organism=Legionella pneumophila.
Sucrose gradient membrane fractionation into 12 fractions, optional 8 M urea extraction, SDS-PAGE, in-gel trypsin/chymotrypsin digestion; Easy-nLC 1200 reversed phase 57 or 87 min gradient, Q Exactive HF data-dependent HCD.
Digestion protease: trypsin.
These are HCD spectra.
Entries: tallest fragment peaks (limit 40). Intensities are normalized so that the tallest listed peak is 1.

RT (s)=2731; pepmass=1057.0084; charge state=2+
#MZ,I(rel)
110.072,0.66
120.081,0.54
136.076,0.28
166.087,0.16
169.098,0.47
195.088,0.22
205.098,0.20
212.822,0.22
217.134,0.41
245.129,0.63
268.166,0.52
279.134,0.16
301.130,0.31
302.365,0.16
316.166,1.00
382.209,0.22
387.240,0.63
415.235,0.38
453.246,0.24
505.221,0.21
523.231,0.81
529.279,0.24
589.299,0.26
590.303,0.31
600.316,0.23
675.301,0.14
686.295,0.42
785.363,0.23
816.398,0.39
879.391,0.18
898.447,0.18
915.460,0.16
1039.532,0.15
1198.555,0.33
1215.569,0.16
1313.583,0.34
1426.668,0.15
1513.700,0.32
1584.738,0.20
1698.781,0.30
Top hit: FPAVNASIDGQDIVYHGFY
Confidence: very strong, 99%
Molecular formula: C99H137N23O29
Calculated mass: 2111.9953 Da
Precursor error: +3.3 ppm
Intensity explained: 84%
Measured neutral mass: 2112.002 Da
Cleavage: one end was not made by the enzyme
Ion assignments:
110.07 immonium H
120.08 immonium F
136.08 immonium Y
169.10 int PA
195.09 int HG
205.10 int GF
217.13 a2
245.13 b2
268.17 int PAV
301.13 int YH
316.17 b3
382.21 int PAVN
387.24 a4
415.24 b4
453.25 int PAVNA
505.22 y4-H2O
523.23 y4
529.28 b5
600.32 b6
686.30 y5
785.36 y6
898.45 y7
915.46 b9
1198.56 y10
1215.57 b12
1313.58 y11
1426.67 y12
1513.70 y13
1584.74 y14
1698.78 y15